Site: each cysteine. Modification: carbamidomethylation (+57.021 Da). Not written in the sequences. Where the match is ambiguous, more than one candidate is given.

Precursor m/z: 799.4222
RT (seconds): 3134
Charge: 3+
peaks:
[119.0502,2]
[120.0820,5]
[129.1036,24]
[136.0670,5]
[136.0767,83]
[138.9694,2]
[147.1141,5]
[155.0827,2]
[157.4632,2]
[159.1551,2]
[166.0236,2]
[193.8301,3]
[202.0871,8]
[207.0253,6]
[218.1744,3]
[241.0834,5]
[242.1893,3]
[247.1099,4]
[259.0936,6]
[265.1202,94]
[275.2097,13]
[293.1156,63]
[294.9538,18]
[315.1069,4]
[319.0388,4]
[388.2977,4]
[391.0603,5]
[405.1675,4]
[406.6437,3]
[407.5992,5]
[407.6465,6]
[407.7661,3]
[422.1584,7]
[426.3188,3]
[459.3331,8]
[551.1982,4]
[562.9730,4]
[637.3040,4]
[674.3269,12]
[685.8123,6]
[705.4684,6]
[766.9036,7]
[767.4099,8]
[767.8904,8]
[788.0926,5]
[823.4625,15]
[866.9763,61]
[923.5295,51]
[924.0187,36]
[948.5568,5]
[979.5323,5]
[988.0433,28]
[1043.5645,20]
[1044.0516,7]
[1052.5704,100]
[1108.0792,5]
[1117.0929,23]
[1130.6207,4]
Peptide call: YEEEINKRTAAENDFVVLKK (90%)
PTMs: none
Calculated monoisotopic mass: 2395.2383 Da
Matched intensity: 73%
Cleavages seen: 8 of 19
From protein: Keratin, type II cytoskeletal 4 (KRT4, P19013)
Location: 227-246
Protein's organism: Homo sapiens
Measured neutral mass: 2395.245 Da
Stretches of unproven order: N6-V17
Marked peaks: 120.0820 = imm. F | 129.1036 = y1-H2O | 136.0767 = imm. Y | 147.1141 = y1 | 241.0834 = int EE-H2O | 259.0936 = int EE | 265.1202 = a2 | 275.2097 = y2 | 293.1156 = b2 | 388.2977 = y3 | 422.1584 = b3 | 551.1982 = b4 | 866.9763 = y15²⁺ | 923.5295 = y16²⁺ | 979.5323 = y17-NH3²⁺ | 988.0433 = y17²⁺ | 1043.5645 = y18-H2O²⁺ | 1044.0516 = y18-NH3²⁺ | 1052.5704 = y18²⁺ | 1108.0792 = y19-H2O²⁺ | 1117.0929 = y19²⁺

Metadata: Sample from Homo sapiens. Peptides were produced with trypsin as the protease. Fragmentation used: HCD.